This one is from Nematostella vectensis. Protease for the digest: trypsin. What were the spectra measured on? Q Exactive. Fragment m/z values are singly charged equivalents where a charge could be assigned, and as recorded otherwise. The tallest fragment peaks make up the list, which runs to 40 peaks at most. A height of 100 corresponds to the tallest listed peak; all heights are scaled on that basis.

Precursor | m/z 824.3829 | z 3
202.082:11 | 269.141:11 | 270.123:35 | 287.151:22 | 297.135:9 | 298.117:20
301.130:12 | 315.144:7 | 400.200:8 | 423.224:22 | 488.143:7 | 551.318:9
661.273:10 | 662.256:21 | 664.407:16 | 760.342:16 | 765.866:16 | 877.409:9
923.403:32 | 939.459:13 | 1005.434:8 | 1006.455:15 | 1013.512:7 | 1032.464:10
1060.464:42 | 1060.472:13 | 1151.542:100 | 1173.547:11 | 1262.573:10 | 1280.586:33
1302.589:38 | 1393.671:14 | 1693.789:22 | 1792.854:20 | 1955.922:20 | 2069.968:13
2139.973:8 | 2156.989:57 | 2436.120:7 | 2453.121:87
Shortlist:
* QWSNYVYHIEPDC[Carbamidomethyl]DLKFEK | secure, 99%
Modified residues: carbamidomethylation on C13; Formula: C113H159N27O34S; Calculated mass: 2470.1263 Da; Mass error: +0.2 ppm; Bonds covered: 13 of 18; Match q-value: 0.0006; Protein match: Uncharacterized protein (NEMVEDRAFT_v1g243529, A7S8B2); Stretches of unproven order: Q1-W2, P11-D12, C13-D14, F17-K19
Fragment ions:
internal-SN: 202.08
a2: 287.15
b2-H2O: 297.14
b2-NH3: 298.12
internal-YH: 301.13
b2: 315.14
internal-VYH: 400.20
y3: 423.22
internal-PDC[Carbamidomethyl]D: 488.14
y4: 551.32
b5-H2O: 661.27
b5-NH3: 662.26
y5: 664.41
b6-H2O: 760.34
y12²⁺: 765.87
b7-H2O: 923.40
y7: 939.46
b8-H2O: 1060.46
y9: 1151.54
b9-H2O: 1173.55
y10-H2O: 1262.57
y10: 1280.59
b10-H2O: 1302.59
y11: 1393.67
y13: 1693.79
y14: 1792.85
y15: 1955.92
y16: 2069.97
y17-NH3: 2139.97
y17: 2156.99